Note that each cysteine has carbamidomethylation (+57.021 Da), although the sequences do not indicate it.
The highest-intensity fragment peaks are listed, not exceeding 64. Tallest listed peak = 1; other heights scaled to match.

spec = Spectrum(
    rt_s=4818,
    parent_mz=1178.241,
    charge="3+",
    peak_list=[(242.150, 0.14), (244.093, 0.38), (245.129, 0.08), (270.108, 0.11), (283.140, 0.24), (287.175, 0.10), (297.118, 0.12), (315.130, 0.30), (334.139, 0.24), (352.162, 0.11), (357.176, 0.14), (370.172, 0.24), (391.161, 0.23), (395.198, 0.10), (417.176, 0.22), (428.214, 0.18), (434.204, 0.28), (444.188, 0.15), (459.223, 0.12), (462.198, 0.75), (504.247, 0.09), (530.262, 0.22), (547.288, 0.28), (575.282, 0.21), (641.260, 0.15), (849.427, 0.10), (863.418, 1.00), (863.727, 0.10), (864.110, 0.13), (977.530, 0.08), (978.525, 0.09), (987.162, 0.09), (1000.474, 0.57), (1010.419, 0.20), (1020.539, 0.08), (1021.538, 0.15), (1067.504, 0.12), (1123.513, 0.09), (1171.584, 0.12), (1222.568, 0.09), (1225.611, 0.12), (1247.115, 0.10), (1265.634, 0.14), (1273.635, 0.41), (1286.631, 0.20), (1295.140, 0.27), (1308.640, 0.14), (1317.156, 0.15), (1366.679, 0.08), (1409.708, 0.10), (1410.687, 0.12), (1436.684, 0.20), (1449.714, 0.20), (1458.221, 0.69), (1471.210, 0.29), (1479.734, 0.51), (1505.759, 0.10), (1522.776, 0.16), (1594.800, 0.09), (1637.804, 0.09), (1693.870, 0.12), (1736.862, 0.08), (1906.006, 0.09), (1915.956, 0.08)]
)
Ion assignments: -
Proposed sequence: none found
Observed mass: 3531.701 Da

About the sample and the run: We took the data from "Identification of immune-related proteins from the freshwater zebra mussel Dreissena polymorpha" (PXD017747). The sample was sourced from Dreissena polymorpha. Digested with trypsin. Spectra were acquired on Q Exactive HF.